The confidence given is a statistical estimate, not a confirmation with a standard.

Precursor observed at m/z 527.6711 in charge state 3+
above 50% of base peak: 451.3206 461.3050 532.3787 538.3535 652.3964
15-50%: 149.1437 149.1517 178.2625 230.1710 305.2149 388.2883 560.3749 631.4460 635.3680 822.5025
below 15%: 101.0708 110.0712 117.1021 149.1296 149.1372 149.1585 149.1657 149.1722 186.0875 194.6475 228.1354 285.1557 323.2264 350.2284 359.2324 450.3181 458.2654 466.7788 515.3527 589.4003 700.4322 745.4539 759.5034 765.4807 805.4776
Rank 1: VK[TMTpro]VQGLNSK[TMTpro] - very high
Elemental formula: C58[13C]14H127N15[15N]4O19
Calculated mass: 1579.9907 Da
Intensity explained: 56%
Bonds covered: 7 of 8
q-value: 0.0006
Neutral mass: 1579.991 Da
Residues the ladder does not order: V1-K2
Interpreted peaks:
101.07  Imm-Q
186.09  internal QG
228.14  internal VQ
285.16  internal VQG
305.21  cleaved tag
451.32  y1
466.78  y6-H2O^2
515.35  b2-NH3
532.38  b2
538.35  y2
631.45  b3
635.37  y3-NH3
652.40  y3
759.50  b4
765.48  y4
805.48  y5-NH3
822.50  y5

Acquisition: The analysed material came from Mus musculus. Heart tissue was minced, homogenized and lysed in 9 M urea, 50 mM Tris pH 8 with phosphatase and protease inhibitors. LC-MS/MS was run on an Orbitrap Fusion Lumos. Proteolysis: trypsin. Run on Orbitrap Fusion Lumos, fragmented with HCD.